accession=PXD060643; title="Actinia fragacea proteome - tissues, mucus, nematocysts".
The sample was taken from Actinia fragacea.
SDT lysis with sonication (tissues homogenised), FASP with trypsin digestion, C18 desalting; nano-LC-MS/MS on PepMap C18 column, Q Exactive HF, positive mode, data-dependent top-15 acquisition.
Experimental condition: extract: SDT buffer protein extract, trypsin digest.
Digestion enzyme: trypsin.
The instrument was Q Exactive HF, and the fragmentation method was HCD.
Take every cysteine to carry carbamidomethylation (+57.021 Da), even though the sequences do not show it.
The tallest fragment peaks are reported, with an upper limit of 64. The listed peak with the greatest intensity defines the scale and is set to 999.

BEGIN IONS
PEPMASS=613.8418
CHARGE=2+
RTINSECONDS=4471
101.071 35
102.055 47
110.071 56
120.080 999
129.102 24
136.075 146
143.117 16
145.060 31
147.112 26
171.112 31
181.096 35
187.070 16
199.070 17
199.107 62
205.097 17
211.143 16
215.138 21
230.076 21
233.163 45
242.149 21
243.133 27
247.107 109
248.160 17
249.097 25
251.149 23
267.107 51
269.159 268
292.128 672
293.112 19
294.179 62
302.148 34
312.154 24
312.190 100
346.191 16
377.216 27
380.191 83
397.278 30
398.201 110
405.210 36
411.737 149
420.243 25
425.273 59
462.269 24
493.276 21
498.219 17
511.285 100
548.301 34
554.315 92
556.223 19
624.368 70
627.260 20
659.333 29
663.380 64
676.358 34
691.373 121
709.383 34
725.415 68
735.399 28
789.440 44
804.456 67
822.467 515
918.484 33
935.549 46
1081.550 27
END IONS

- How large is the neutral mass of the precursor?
  1225.669 Da = 2 × (m/z − 1.00728).

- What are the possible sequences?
  SGFLPTIIEHL
ID confidence: confident

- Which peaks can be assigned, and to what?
  269.159 -> y2 | 398.201 -> y3 | 511.285 -> y4 | 624.368 -> y5 | 725.415 -> y6 | 822.467 -> y7 | 411.737 -> y7²⁺ | 935.549 -> y8 | 145.060 -> b2 | 292.128 -> b3 | 405.210 -> b4 | 251.149 -> y2-H2O | 380.191 -> y3-H2O | 493.276 -> y4-H2O | 804.456 -> y7-H2O | 377.216 -> a4 | 171.112 -> int. PT-CO | 181.096 -> int. PT-H2O | 199.107 -> int. PT | 205.097 -> int. GF | 211.143 -> int. LP | 215.138 -> int. TI | 243.133 -> int. IE | 249.097 -> int. EH-H2O | 267.107 -> int. EH | 294.179 -> int. LPT-H2O | 312.190 -> int. LPT | 425.273 -> int. LPTI | 554.315 -> int. PTIIE | 691.373 -> int. PTIIEH | 102.055 -> immonium E | 110.071 -> immonium H | 120.080 -> immonium F

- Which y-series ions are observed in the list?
  y2, y3, y4, y5, y6, y7 and y8.

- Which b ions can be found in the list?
  b2, b3 and b4.